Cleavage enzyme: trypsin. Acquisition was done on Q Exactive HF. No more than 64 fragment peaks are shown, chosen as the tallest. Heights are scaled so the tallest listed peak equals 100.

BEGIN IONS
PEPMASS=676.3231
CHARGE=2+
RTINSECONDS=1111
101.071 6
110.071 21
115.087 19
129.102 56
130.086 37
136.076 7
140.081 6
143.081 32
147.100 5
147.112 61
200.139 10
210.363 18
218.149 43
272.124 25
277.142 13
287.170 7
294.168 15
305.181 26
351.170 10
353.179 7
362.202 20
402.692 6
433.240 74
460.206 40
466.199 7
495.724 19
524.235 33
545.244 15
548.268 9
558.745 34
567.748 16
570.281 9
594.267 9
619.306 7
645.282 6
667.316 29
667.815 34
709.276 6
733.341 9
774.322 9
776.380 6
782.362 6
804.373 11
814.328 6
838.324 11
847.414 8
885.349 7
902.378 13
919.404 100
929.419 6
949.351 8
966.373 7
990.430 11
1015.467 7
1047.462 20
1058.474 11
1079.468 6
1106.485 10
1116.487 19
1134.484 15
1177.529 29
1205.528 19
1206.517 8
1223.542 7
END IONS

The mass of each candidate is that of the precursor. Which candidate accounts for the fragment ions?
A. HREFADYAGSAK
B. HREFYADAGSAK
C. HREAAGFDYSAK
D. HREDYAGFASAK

B, that is, HREFYADAGSAK.

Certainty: 99%
Explained peaks: 919.404 is b_7 | 433.240 is y_5 | 147.112 is y_1 | 129.102 is y_1-H2O | 218.149 is y_2 | 460.206 is b_7²⁺ | 130.086 is y_1-NH3 | 558.745 is b_10-H2O²⁺ | 667.815 is parent-NH3²⁺ | 524.235 is b_9²⁺ | 667.316 is parent-H2O²⁺ | 1177.529 is a_11 | 305.181 is y_3 | 110.071 is imm H | 362.202 is y_4 | 1047.462 is b_9 | 1205.528 is b_11 | 1116.487 is b_10-H2O | 495.724 is b_8²⁺ | 567.748 is b_10²⁺ | 1134.484 is b_10 | 294.168 is b_2 | 277.142 is b_2-NH3 | 902.378 is b_7-NH3 | 990.430 is b_8 | 1058.474 is y_10 | 804.373 is b_6 | 200.139 is y_2-H2O | 733.341 is b_5 | 594.267 is b_11-H2O²⁺ | 570.281 is b_4 | 548.268 is y_6 | 287.170 is y_3-H2O | 619.306 is y_7 | 136.076 is imm Y | 776.380 is a_6 | 782.362 is y_8 | 402.692 is b_6²⁺